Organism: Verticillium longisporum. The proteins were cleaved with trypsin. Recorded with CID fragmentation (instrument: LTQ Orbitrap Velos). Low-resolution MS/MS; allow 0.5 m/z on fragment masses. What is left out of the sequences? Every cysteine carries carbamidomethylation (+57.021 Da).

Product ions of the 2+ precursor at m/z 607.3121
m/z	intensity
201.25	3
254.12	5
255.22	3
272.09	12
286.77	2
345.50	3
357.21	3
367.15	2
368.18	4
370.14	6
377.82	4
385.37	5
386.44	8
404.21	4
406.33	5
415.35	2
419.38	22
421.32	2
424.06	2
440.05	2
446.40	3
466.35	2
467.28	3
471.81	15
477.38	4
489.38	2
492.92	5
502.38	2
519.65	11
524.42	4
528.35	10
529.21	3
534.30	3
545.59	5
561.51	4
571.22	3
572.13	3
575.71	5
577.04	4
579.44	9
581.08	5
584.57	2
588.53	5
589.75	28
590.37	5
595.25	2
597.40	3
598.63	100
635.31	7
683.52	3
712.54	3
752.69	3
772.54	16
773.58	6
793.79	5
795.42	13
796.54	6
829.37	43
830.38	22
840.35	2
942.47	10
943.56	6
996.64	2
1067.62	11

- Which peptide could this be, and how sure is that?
  ASLIGHTDSNAK (confidence 99%)

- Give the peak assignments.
  419.38 y4, 534.30 y5, 635.31 y6, 772.54 y7, 829.37 y8, 942.47 y9, 471.81 y9^2, 528.35 y10^2, 272.09 b3, 385.37 b4, 579.44 b6, 795.42 b8, 996.64 b10, 1067.62 b11, 201.25 y2-NH3, 254.12 b3-H2O, 367.15 b4-H2O, 561.51 b6-H2O, 357.21 a4, 598.63 precursor-H2O^2, 773.58 y7 iso1, 796.54 b8 iso1, 830.38 y8 iso1, 943.56 y9 iso1

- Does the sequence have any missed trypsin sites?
  Zero.

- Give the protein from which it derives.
  pectate lyase (HYQ45_012627, A0A8I2ZFN4), residues 193 to 204 (other genes whose proteins hold it: 1).

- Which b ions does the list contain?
  b3, b4, b6, b8, b10 and b11.

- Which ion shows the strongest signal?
  m/z 598.63 corresponds to precursor-H2O^2, i.e. the whole peptide after loss of water.